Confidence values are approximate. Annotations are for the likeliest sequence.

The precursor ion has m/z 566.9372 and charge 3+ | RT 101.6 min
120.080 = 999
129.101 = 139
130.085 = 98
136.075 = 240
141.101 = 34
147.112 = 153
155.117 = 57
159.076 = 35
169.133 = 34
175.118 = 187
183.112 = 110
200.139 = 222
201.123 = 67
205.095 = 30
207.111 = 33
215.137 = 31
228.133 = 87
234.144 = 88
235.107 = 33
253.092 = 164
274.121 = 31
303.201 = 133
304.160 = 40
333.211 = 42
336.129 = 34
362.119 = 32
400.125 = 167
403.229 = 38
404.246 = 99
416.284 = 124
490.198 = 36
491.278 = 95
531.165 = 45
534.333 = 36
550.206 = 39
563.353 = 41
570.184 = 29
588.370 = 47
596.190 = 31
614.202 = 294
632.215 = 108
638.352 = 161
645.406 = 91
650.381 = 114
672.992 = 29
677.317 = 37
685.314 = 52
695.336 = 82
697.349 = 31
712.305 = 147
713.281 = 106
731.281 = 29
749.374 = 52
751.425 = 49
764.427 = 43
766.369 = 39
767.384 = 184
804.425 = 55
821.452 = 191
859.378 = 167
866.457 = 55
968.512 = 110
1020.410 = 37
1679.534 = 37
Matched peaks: imm F 120.080, b5-H2O 614.202, y8 821.452, b3 400.125, b2 253.092, y1 147.112, y1-H2O 129.101, y3 303.201, y4 416.284, y6 650.381, internal TV-H2O 183.112, y9 968.512, b5 632.215, y1-NH3 130.085, internal TV 201.123, y8-NH3 804.425, b4 531.165, y7 764.427, y5 563.353, b3-CH4SO 336.129, internal SF-CO 207.111, internal SF 235.107, internal FG 205.095, b6 731.281
Top candidate: DHM[Oxidation]MTVFGNSFLGVK
Probability: 95%
PTMs: oxidation on M3 | Chemical formula: C75H115N19O22S2 | Precursor error: -0.5 ppm | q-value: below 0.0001 | Residues whose order the peaks leave open: D1-H2, G13-V14

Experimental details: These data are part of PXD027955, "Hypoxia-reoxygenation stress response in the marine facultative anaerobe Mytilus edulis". Sample origin: Mytilus edulis. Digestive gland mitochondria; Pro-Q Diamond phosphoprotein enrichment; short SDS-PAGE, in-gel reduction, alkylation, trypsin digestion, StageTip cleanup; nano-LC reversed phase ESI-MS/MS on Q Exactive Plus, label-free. Sample conditions: material: digestive gland mitochondria; extract: phosphoprotein enrichment; treatment: normoxic control. The protease here was trypsin.